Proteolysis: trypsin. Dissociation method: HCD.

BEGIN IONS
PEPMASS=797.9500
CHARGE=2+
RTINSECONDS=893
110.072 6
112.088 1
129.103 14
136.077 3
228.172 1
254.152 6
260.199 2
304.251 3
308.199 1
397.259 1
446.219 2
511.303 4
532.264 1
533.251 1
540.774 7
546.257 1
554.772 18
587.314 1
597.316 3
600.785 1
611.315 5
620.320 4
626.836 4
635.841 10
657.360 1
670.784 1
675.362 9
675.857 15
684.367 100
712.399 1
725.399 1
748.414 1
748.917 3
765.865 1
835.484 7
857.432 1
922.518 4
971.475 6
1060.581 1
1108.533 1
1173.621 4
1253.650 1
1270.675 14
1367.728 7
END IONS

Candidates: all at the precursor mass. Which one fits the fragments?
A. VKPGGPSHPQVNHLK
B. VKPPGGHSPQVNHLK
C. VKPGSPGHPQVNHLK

Result: B, VKPPGGHSPQVNHLK.

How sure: 0.99
What each peak is: 684.367 y13^2+ | 675.857 y13-NH3^2+ | 129.103 y1-H2O | 1270.675 y12 | 635.841 y12^2+ | 675.362 y13-H2O^2+ | 835.484 y7 | 1367.728 y13 | 110.072 immonium H | 626.836 y12-H2O^2+ | 1173.621 y11 | 922.518 y8 | 511.303 y4 | 260.199 y2 | 446.219 int. PPGGH | 397.259 y3 | 228.172 b2 | 533.251 int. PPGGHS | 748.414 y14^2+ | 308.199 b3-NH3 | 1253.650 y12-NH3 | 587.314 y11^2+